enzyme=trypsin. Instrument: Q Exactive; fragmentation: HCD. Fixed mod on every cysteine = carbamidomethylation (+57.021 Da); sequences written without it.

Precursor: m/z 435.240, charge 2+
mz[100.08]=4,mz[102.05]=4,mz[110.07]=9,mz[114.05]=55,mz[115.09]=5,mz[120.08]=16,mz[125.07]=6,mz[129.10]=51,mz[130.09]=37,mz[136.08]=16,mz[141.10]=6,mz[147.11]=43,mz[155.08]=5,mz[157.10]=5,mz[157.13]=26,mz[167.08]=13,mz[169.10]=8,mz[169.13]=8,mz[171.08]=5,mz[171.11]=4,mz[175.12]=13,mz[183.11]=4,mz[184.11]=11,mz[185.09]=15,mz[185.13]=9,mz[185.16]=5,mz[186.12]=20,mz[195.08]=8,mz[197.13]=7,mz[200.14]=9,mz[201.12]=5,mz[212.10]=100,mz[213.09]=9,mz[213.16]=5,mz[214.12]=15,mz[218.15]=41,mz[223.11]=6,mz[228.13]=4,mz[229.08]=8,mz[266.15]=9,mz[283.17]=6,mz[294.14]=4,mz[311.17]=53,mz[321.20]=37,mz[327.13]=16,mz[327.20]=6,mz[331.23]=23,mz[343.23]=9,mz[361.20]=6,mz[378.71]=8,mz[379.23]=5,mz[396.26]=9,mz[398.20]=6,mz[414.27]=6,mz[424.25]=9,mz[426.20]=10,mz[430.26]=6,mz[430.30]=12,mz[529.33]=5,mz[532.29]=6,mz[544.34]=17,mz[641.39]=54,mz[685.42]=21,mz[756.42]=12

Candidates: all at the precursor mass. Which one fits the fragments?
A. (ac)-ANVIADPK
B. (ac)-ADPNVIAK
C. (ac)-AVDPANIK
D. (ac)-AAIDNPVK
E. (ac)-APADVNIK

The peptide is (ac)-ADPNVIAK (B).

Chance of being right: 99%
Annotated peaks: 114.05 [b1] | 641.39 [y6] | 311.17 [internal PNV] | 129.10 [y1-H2O] | 147.11 [y1] | 218.15 [y2] | 321.20 [y6(2+)] | 130.09 [y1-NH3] | 331.23 [y3] | 544.34 [y5] | 327.13 [internal DPN] | 756.42 [y7] | 430.30 [y4] | 426.20 [internal DPNV] | 424.25 [internal PNVI] | 200.14 [y2-H2O] | 229.08 [b2] | 378.71 [y7(2+)] | 327.20 [internal NVI] | 201.12 [y2-NH3]